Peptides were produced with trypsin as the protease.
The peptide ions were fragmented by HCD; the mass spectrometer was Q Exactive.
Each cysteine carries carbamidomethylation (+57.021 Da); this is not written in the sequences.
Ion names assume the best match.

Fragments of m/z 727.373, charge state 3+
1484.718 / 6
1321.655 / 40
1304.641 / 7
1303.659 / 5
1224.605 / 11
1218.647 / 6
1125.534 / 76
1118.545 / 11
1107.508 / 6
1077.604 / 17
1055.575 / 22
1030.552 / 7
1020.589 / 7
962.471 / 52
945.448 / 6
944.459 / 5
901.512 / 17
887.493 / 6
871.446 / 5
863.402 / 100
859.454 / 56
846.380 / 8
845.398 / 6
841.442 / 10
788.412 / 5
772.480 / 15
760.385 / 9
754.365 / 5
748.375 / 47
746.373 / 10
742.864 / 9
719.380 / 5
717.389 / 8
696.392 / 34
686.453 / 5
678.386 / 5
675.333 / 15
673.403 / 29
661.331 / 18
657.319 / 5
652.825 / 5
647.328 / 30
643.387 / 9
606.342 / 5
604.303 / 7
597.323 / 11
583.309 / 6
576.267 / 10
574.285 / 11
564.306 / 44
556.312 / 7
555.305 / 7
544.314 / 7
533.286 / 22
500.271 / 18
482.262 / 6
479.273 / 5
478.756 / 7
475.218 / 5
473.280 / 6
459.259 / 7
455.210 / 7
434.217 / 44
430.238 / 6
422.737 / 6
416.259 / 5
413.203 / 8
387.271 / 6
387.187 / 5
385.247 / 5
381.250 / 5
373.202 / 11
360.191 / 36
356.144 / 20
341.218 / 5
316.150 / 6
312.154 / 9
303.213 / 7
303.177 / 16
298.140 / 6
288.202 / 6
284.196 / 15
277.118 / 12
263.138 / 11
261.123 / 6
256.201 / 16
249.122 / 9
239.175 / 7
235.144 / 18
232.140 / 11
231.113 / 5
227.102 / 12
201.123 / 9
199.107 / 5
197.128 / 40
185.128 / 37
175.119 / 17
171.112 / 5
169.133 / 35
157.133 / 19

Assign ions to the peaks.
- a2, 157.133
- int(PV-CO), 169.133
- int(AV), 171.112
- y1, 175.119
- b2, 185.128
- int(PV), 197.128
- int(VT), 201.123
- y2, 232.140
- int(VY-CO), 235.144
- a3, 256.201
- int(YP), 261.123
- int(VY), 263.138
- b3, 284.196
- int(VTD-H2O), 298.140
- y3, 303.177
- int(DPV), 312.154
- int(VTD), 316.150
- int(PVY), 360.191
- b4, 385.247
- int(AVTD), 387.187
- int(VTDP), 413.203
- y4, 434.217
- int(VYPV), 459.259
- int(DPVY), 475.218
- b5-H2O, 482.262
- b5, 500.271
- y5, 533.286
- int(PVYPV), 556.312
- int(PVYVD), 574.285
- b6, 597.323
- y6, 647.328
- y12^2, 661.331
- int(PVYVDT), 675.333
- b7-H2O, 678.386
- b7, 696.392
- int(PVYPVY), 719.380
- y13^2, 742.864
- y7, 748.375
- b8-H2O, 841.442
- y8-H2O, 845.398
- y8-NH3, 846.380
- b8, 859.454
- y8, 863.402
- y9-H2O, 944.459
- y9-NH3, 945.448
- y9, 962.471
- b10, 1055.575
- y10, 1125.534
- b11, 1218.647
- y11, 1224.605
- y12, 1321.655
- y13, 1484.718

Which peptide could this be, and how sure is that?
IAVTDPVYPVYVDTNVMAGR 99%